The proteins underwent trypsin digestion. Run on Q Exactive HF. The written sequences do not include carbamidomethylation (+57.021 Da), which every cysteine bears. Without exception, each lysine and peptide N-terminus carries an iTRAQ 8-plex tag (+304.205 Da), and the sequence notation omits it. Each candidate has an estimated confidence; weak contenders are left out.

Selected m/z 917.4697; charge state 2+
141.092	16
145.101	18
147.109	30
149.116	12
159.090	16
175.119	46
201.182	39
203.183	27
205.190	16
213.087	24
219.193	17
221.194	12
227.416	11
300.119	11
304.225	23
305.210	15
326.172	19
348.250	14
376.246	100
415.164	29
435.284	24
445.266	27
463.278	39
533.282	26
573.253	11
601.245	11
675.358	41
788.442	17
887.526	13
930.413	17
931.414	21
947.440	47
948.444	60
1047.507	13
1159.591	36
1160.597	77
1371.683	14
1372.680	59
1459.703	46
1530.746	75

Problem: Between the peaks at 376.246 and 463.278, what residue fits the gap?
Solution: The two peaks differ by 87.032; this matches serine (S), residue mass 87.032.

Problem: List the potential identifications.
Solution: ASPDLVPMGEWTAR
Probability: 0.99

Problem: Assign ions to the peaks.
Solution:
  376.246 b1
  947.440 y8
  175.119 y1
  675.358 b4
  463.278 b2
  1159.591 y10
  415.164 internal PMGE
  445.266 b2-H2O
  533.282 y4
  435.284 a2
  213.087 internal PD
  326.172 internal PDL
  788.442 b5
  930.413 y8-NH3
  159.090 imm(W)
  305.210 tag ion
  1371.683 y12
  348.250 a1
  887.526 b6
  601.245 internal PMGEW
  300.119 internal SPD

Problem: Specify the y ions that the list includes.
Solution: y1, y4, y8, y10 and y12.

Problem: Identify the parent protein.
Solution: AP-2 complex subunit alpha (AP2A1, A0A452G1E3), residues 178 to 191 (shared; other genes: 8).

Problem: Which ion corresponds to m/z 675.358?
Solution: m/z 675.358 is labelled b4, which refers to the first 4 residues (ASPD), charge 1+.